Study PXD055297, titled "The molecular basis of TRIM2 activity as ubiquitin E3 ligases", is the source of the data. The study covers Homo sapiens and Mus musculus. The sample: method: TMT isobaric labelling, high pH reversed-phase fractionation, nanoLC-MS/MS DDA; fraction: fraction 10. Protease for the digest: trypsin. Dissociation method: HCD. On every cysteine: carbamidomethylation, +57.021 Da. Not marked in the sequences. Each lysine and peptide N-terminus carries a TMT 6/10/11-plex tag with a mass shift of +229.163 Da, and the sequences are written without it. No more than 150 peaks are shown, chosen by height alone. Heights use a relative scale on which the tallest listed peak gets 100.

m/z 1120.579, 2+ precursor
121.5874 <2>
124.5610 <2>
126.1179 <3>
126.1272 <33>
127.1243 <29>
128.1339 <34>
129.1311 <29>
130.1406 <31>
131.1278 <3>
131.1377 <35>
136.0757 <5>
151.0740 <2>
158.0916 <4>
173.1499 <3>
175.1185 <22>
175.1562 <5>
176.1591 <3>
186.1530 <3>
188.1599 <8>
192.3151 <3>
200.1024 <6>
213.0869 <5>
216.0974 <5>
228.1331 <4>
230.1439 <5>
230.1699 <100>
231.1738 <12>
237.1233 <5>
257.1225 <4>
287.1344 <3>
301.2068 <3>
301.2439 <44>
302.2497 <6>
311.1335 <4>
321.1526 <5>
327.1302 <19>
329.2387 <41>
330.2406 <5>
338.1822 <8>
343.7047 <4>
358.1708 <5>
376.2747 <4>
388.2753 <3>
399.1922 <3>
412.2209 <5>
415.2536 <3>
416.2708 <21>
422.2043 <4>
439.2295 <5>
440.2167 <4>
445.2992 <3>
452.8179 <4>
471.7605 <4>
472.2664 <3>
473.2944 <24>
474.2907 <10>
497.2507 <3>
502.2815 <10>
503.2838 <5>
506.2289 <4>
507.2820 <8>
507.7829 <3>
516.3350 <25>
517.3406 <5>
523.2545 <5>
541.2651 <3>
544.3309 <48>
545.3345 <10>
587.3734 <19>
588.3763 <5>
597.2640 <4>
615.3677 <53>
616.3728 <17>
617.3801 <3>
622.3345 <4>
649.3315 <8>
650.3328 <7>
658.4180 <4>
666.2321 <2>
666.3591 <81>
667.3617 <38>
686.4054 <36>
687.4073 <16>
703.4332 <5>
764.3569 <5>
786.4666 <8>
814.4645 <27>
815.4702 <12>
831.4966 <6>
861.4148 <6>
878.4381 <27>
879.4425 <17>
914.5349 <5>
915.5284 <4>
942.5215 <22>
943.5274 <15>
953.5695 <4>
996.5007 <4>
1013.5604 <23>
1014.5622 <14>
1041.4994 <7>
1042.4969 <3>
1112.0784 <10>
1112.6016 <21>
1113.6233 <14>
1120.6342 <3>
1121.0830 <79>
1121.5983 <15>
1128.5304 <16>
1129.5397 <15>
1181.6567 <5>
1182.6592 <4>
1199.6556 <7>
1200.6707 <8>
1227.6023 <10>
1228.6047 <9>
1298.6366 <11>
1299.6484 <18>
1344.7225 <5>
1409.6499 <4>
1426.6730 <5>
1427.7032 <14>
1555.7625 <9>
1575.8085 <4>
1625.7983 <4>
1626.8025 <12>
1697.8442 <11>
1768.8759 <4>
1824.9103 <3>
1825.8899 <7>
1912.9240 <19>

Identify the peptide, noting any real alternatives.
VSGAAAQQAVSYPDNLTYR (secure, 99%)

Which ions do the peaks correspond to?
cleaved tag (230.1699); y_5 (666.3591); b_5 (615.3677); b_4 (544.3309); a_1 (301.2439); b_1 (329.2387); y_5 13C (667.3617); b_6 (686.4054); tag reporter (131.1377); tag reporter (128.1339); tag reporter (126.1272); tag reporter (130.1406); tag reporter (127.1243); tag reporter (129.1311); b_7 (814.4645); y_7 (878.4381); a_4 (516.3350); b_3 (473.2944); b_9 (1013.5604); y_1 (175.1185); b_8 (942.5215); b_2 (416.2708); PDN internal (327.1302); a_5 (587.3734); b_5 13C (616.3728); y_7 13C (879.4425); b_6 13C (687.4073); y_9 (1128.5304); y_9 13C (1129.5397); b_8 13C (943.5274); b_9 13C (1014.5622); cleaved tag 13C (231.1738); b_7 13C (815.4702); y_11 (1298.6366); b_4 13C (545.3345); y_10 (1227.6023); prec-NH3^2 (1112.0784); y_10 13C (1228.6047); y_5-NH3 (649.3315); a_7 (786.4666); y_2 (338.1822); b_11 (1199.6556); y_8 (1041.4994); y_5-NH3 13C (650.3328); AQ internal (200.1024); a_1 13C (302.2497); y_7-NH3 (861.4148); SGA internal (216.0974); imm. Y (136.0757); y_3 (439.2295); b_1 13C (330.2406); PD internal (213.0869); b_12-H2O (1344.7225); a_4 13C (517.3406); a_5 13C (588.3763); y_2-NH3 (321.1526); b_11-H2O (1181.6567); y_6-NH3 (764.3569); QQ internal (257.1225); PDNL internal (440.2167); y_14 (1625.7983); b_11-H2O 13C (1182.6592); y_3-NH3 (422.2043); y_1-NH3 (158.0916); NL internal (228.1331); y_8 13C (1042.4969); a_3 (445.2992); b_5 13C2 (617.3801); SGAA internal (287.1344); y_17 (1824.9103); PDNLT internal (541.2651); a_2 (388.2753); tag reporter (126.1179)

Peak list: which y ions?
y1, y2, y3, y5, y7, y8, y9, y10, y11, y14 and y17.

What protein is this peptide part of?
Diacylglycerol O-acyltransferase 1 (Dgat1, Q9Z2A7, Mus musculus), residues 243 to 261.